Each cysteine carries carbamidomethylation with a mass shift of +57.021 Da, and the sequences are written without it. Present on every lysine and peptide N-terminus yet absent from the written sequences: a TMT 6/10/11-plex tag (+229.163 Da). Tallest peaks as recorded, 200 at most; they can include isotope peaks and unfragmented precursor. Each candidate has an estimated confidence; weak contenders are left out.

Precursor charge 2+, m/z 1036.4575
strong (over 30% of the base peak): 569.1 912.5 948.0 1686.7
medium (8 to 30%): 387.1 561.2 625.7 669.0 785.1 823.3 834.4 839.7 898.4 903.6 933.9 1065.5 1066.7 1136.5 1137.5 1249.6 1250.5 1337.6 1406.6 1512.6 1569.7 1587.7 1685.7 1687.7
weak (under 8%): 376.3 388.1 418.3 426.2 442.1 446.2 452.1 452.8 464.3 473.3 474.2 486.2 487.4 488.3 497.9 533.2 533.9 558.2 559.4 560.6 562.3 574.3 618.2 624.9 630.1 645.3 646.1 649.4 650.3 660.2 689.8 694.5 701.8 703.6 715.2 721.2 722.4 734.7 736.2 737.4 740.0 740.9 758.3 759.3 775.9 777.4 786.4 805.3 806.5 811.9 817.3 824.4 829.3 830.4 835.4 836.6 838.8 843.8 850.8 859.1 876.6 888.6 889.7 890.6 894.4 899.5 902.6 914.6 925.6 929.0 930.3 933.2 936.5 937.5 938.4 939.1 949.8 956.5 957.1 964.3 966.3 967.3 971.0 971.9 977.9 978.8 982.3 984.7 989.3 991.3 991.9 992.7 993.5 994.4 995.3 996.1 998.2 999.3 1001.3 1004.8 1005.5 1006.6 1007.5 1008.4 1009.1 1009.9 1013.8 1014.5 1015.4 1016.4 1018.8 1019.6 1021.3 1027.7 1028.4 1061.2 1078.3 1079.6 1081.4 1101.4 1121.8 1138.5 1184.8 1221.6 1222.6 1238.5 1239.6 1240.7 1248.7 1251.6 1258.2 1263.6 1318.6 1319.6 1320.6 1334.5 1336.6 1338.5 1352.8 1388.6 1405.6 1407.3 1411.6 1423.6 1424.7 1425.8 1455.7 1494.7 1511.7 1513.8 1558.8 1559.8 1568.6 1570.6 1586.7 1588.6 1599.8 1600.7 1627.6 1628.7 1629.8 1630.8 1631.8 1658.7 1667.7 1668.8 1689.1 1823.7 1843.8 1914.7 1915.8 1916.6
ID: SEDCLCAALSSYVHAC, 99%
Chemical formula: C82[13C]4H135N22[15N]O30S3 | Precursor mass error: -0.4 ppm | Explained intensity: 23% | Bond coverage: 12 of 15 | Peptide ends: one end was not made by the enzyme
Marked peaks:
m/z 387.1: y3
m/z 388.1: y3 iso1
m/z 418.3: a2
m/z 446.2: b2
m/z 486.2: y4
m/z 533.2: a3
m/z 561.2: b3
m/z 562.3: b3 iso1
m/z 649.4: y5
m/z 650.3: y5 iso1
m/z 721.2: b4
m/z 722.4: b4 iso1
m/z 823.3: y7
m/z 824.4: y7 iso1
m/z 834.4: b5
m/z 835.4: b5 iso1
m/z 936.5: y8
m/z 994.4: b6
m/z 1007.5: y9
m/z 1065.5: b7
m/z 1136.5: b8
m/z 1238.5: y11
m/z 1249.6: b9
m/z 1318.6: b10-H2O
m/z 1336.6: b10
m/z 1405.6: b11-H2O
m/z 1406.6: b11-NH3
m/z 1423.6: b11
m/z 1511.7: y13
m/z 1568.6: b12-H2O
m/z 1569.7: b12-NH3
m/z 1570.6: b12-NH3 iso1
m/z 1586.7: b12
m/z 1685.7: b13

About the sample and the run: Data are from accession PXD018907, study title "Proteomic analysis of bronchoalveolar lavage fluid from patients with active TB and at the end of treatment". Sample organism: Homo sapiens. BALF supernatant filtered, concentrated, albumin/IgG depleted, acetone precipitated, FASP trypsin digestion, TMT 10-plex labelling, pooled, C18 StageTip high-pH fractionation (10 fractions); nanoLC C18, Orbitrap Fusion Lumos, positive DDA SPS-MS3. Conditions of this sample: material: bronchoalveolar lavage fluid supernatant; mixed groups: active TB pretreatment and end of treatment in one TMT set; extract: albumin and IgG depleted, C18 StageTip fractionated peptides; fraction: fraction 3. Protease for the digest: trypsin. Acquisition: CID on Orbitrap Fusion Lumos. Fragment tolerance: 0.5 m/z.